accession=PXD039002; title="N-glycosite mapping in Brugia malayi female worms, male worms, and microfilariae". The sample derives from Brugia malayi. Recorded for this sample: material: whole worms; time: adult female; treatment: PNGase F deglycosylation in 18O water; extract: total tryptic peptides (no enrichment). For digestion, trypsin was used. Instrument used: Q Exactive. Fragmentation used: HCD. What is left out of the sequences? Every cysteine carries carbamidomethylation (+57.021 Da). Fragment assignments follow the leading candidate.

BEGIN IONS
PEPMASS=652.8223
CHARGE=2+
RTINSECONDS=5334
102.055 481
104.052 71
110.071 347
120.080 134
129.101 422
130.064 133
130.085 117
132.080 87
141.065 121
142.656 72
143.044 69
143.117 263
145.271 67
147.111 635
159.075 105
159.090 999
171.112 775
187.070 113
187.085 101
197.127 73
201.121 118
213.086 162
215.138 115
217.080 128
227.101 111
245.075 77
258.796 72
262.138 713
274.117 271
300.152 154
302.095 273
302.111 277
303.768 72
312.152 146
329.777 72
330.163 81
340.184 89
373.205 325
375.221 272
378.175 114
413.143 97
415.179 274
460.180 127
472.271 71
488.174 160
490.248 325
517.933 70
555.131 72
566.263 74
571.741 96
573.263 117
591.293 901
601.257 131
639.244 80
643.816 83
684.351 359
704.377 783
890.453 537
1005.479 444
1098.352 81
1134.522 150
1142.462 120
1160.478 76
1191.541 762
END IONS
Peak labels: y1 +K (147.111), y2 +D (262.138), y3 +L (375.221), y4 +D (490.248), y5 +T (591.293), y6 +I (704.377), y7 +W (890.453), y8 +D (1005.479), y9 +E (1134.522), y10 +G (1191.541), b2 +IG (171.112), b3 +E (300.152), b4 +D (415.179), b5 +W (601.257), y1-H2O (129.101), y1-NH3 (130.085), a2 (143.117), a5 (573.263), precursor-H2O^2 (643.816), internal-GE-CO (159.075), internal-GE (187.070), internal-IT-H2O (197.127), internal-IT (215.138), internal-TD (217.080), internal-ED (245.075), internal-DW-CO (274.117), internal-GED (302.095), internal-DW (302.111), internal-ITD-H2O (312.152), internal-ITD (330.163), internal-GEDW (488.174), Imm-E (102.055), Imm-W (159.090)
First choice: IGEDWITDLDK
Posterior probability: 0.99
Alternatives: n/a
Modified residues: none
Molecular formula: C58H89N13O21
Calculated mass: 1303.6296 Da
Precursor error: +0.3 ppm
Explained intensity: 75%
Bonds covered: 10 of 10